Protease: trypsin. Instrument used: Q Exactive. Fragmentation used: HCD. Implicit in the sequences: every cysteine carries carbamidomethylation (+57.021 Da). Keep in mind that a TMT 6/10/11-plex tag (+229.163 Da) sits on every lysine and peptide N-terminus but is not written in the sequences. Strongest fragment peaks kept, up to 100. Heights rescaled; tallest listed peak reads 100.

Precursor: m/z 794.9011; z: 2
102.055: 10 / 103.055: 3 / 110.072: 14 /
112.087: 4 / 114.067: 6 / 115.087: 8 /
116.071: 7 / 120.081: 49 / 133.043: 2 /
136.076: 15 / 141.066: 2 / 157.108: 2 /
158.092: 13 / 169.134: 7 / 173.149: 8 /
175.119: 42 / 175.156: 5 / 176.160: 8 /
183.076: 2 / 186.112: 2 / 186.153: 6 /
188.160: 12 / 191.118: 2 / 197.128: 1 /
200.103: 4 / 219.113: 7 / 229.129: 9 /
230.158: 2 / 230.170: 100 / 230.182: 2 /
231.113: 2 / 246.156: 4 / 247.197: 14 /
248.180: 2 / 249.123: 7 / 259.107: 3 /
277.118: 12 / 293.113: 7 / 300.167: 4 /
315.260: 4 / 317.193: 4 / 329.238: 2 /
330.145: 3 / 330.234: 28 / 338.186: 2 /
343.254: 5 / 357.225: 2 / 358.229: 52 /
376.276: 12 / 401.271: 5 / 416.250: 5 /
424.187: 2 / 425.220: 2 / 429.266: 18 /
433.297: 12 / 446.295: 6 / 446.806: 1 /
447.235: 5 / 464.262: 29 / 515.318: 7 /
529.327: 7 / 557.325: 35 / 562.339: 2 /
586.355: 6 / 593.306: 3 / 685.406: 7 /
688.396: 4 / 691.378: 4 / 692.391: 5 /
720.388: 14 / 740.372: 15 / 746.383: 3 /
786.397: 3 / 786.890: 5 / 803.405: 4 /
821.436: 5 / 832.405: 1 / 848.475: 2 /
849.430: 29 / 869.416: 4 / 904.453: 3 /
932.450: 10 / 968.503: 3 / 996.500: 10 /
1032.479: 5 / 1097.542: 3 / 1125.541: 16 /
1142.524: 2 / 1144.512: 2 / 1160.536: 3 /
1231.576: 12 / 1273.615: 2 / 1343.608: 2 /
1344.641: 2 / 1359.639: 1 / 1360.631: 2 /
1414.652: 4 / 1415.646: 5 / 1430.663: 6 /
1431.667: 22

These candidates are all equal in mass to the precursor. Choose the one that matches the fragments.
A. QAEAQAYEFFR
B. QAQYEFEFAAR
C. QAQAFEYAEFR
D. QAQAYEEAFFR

QAQYEFEFAAR (B). Totals of matched b and y ions: 6 for A, 17 for B, 7 for C and 7 for D.

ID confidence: almost certain, 99%
Fragment ions: imm E = 102.055, imm R-NH3 = 112.087, imm F = 120.081, imm Y = 136.076, y1-H2O = 157.108, y1-NH3 = 158.092, y1 = 175.119, internal FA-CO = 191.118, internal AQ = 200.103, internal FA = 219.113, y2-NH3 = 229.129, tag ion = 230.170, y2 = 246.156, internal EF-CO = 249.123, internal EF-H2O = 259.107, internal EF = 277.118, internal YE = 293.113, y3-NH3 = 300.167, y3 = 317.193, a1 = 330.234, b1 = 358.229, a2 = 401.271, internal FEF = 424.187, b2 = 429.266, y4-NH3 = 447.235, y4 = 464.262, a3 = 529.327, b3 = 557.325, y5 = 593.306, a4 = 692.391, b4 = 720.388, y6 = 740.372, a5 = 821.436, b5-NH3 = 832.405, b5 = 849.430, y7 = 869.416, a6 = 968.503, b6 = 996.500, y8 = 1032.479, a7 = 1097.542, b7 = 1125.541, y9-H2O = 1142.524, y9 = 1160.536, y10 = 1231.576